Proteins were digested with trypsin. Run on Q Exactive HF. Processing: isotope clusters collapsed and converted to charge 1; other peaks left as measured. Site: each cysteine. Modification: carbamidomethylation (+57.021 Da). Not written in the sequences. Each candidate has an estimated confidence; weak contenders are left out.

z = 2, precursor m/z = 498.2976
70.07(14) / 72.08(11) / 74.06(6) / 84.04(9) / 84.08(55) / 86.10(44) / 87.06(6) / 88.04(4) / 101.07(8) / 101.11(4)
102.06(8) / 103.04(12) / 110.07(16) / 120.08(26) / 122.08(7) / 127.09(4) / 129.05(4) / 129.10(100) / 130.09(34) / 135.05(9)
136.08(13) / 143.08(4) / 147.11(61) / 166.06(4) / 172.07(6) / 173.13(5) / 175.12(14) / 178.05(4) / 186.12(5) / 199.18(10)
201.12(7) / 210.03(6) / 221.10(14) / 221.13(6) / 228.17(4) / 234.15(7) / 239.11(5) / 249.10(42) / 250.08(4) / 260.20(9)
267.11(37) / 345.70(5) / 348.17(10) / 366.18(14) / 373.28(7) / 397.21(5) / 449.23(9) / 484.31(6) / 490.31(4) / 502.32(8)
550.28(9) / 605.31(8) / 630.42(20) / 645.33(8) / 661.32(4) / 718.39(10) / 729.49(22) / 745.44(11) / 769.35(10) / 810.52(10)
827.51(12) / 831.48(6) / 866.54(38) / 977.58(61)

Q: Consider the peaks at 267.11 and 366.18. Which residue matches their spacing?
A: A residue mass of 99.07, that of valine (V), matches the observed gap of 99.07.

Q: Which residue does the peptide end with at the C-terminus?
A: K = lysine.

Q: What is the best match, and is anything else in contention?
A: {"EHVKELLK": 0.99}

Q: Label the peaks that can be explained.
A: y1-H2O = 129.10; y1 = 147.11; K-NH3 immonium = 84.08; L/I immonium = 86.10; b2-H2O = 249.10; y7 = 866.54; b2 = 267.11; y1-NH3 = 130.09; y6 = 729.49; y5 = 630.42; H immonium = 110.07; b3 = 366.18; V immonium = 72.08; b3-H2O = 348.17; b6-H2O = 718.39; y2 = 260.20; E-H2O immonium = 84.04; a1 = 102.06; b5-H2O = 605.31; y4 = 502.32; y3 = 373.28; y4-H2O = 484.31; b7-H2O = 831.48; a2 = 239.11; K immonium = 101.11; internal VK = 228.17